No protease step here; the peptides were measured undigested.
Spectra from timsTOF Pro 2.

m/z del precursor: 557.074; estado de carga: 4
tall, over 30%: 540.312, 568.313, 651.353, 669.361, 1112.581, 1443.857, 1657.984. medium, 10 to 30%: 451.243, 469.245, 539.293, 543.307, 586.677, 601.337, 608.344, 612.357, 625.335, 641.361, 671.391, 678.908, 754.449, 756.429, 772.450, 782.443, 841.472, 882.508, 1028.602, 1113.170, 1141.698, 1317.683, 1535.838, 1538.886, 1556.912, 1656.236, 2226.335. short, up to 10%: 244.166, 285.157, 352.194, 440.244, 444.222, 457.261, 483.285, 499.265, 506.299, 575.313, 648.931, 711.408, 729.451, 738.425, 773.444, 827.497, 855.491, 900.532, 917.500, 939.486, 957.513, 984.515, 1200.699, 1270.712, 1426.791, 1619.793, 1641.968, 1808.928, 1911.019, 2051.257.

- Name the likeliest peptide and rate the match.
  RQPSVTISSKIQKTKVEAPK (99%)

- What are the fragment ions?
  244.17 = y2 | 543.31 = y5 | 671.39 = y6 | 772.45 = y7 | 900.53 = y8 | 1028.60 = y9 | 1141.70 = y10 | 678.91 = y12²⁺ | 1443.86 = y13 | 1556.91 = y14 | 1657.98 = y15 | 285.16 = b2 | 469.25 = b4 | 568.31 = b5 | 669.36 = b6 | 782.44 = b7 | 754.45 = y7-H2O | 882.51 = y8-H2O | 506.30 = y9-NH3²⁺ | 1426.79 = y13-NH3 | 1538.89 = y14-H2O | 451.24 = b4-H2O | 651.35 = b6-H2O | 939.49 = b9-NH3 | 540.31 = a5 | 641.36 = a6 | 773.44 = y7 M+1

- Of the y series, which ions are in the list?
  y2, y5, y6, y7, y8, y9, y10, y12, y13, y14 and y15.

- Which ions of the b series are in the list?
  b2, b4, b5, b6 and b7.